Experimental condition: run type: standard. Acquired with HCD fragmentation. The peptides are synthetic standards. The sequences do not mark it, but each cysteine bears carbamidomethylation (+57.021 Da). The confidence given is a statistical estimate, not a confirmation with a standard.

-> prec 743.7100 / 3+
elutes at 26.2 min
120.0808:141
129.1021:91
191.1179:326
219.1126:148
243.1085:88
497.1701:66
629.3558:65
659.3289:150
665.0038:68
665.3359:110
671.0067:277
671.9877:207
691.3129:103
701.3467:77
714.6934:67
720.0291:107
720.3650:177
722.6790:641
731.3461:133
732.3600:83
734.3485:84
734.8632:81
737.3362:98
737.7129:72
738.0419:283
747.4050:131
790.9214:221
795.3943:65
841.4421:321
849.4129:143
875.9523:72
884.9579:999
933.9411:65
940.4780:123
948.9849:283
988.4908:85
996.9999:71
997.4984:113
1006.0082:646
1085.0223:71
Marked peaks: 747.4050 y12++ | 790.9214 y13++ | 841.4421 y14++ | 884.9579 y15++ | 1006.0082 y17++ | 671.0067 y17+++ | 720.0291 y18+++ | 219.1126 b2 | 948.9849 b16++ | 129.1021 y1-H2O | 875.9523 y15-H2O++ | 996.9999 y17-H2O++ | 997.4984 y17-NH3++ | 191.1179 a2 | 737.7129 prec-H2O+++ | 738.0419 prec-NH3+++ | 243.1085 internal NQ | 120.0808 Imm-F | 720.3650 y18+++ 13C
Best match: AFNQSTSFLQHQRIHTGEK
Confidence: fairly high
Molecular formula: C97H149N31O30; Calculated monoisotopic mass: 2228.1087 Da; Error: -0.2 ppm; Explained intensity: 64%; Bonds covered: 7 of 18; Measured neutral mass: 2228.108 Da; Residues whose order the peaks leave open: N3-Q4, F8-T16, G17-K19